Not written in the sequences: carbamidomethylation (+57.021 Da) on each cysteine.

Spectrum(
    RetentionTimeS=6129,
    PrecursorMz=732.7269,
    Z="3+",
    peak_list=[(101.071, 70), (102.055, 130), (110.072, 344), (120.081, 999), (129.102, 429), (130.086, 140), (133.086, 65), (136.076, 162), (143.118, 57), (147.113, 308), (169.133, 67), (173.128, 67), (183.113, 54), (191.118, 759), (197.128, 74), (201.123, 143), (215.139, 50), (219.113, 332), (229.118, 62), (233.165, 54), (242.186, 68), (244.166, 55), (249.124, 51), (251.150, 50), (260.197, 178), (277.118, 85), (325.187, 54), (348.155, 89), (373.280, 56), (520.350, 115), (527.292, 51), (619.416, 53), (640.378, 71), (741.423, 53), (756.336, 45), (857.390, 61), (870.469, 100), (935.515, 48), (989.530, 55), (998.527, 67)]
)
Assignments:
* 147.113 = y1
* 260.197 = y2
* 373.280 = y3
* 520.350 = y4
* 619.416 = y5
* 935.515 = y8
* 989.530 = y18++
* 219.113 = b2
* 348.155 = b3
* 129.102 = y1-H2O
* 130.086 = y1-NH3
* 242.186 = y2-H2O
* 191.118 = a2
* 173.128 = internal VT-CO
* 183.113 = internal VT-H2O
* 201.123 = internal VT
* 229.118 = internal EV
* 249.124 = internal FE-CO
* 277.118 = internal FE
* 102.055 = immonium E
* 120.081 = immonium F
Proposed sequence: AFEVTARATSLNSNDVFILK
ID confidence: good, 90%
Modifications: none
Error: +0.1 ppm
Backbone bonds with an ion: 8 of 19
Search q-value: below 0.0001
Source protein: Villin-1 (Vil1, Q62468)
Position in protein: 530-549
Species: Mus musculus
Neutral mass: 2195.159 Da
Order not shown by the fragments: A1-F2, V4-N12, S13-D15

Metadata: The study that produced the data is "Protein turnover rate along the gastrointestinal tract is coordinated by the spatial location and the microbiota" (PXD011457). The sample derives from Mus musculus. The protein sample was treated with trypsin for digestion. How were the ions fragmented? By HCD.